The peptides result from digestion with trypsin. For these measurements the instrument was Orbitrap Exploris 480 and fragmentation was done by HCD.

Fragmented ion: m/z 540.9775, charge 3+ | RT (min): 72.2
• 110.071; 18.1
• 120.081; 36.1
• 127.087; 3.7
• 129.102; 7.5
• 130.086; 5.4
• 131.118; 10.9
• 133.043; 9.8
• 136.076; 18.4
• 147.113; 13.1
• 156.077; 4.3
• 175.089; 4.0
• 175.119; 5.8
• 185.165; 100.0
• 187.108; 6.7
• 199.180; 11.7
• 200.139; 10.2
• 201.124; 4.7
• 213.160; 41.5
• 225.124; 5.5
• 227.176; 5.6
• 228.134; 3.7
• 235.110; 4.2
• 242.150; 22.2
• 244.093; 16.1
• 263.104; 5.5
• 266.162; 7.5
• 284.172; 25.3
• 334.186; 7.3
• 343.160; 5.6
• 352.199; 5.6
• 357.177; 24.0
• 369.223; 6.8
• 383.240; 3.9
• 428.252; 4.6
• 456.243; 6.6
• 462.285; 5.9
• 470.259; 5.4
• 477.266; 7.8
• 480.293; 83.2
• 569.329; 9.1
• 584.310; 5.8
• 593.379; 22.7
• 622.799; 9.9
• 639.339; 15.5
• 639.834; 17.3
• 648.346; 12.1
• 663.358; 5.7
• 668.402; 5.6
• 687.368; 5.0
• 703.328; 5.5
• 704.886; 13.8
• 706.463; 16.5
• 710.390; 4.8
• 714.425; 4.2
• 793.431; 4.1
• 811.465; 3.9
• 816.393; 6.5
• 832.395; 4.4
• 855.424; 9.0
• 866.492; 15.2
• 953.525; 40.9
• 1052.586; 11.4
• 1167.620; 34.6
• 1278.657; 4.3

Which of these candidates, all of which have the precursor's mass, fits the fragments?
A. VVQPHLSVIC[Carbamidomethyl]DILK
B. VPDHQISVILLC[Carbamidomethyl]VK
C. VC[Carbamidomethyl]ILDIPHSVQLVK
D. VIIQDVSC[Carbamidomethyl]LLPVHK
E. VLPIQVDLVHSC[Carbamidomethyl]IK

The answer is D.

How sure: secure, 99%
Annotated peaks: 147.11 is y1, 284.17 is y2, 383.24 is y3, 480.29 is y4, 593.38 is y5, 706.46 is y6, 866.49 is y7, 953.53 is y8, 477.27 is y8++, 1052.59 is y9, 1167.62 is y10, 584.31 is y10++, 648.35 is y11++, 704.89 is y12++, 470.26 is y12+++, 213.16 is b2, 569.33 is b5, 668.40 is b6, 129.10 is y1-H2O, 130.09 is y1-NH3, 266.16 is y2-H2O, 462.29 is y4-H2O, 1278.66 is y11-NH3, 639.34 is y11-H2O++, 639.83 is y11-NH3++, 185.17 is a2, 187.11 is int(VS), 199.18 is int(II-CO), 227.18 is int(II), 242.15 is int(IQ), 244.09 is int(QD), 334.19 is int(PVH), 343.16 is int(QDV), 357.18 is int(IQD), 456.24 is int(IQDV), 110.07 is Imm-H, 133.04 is Imm-C(cam)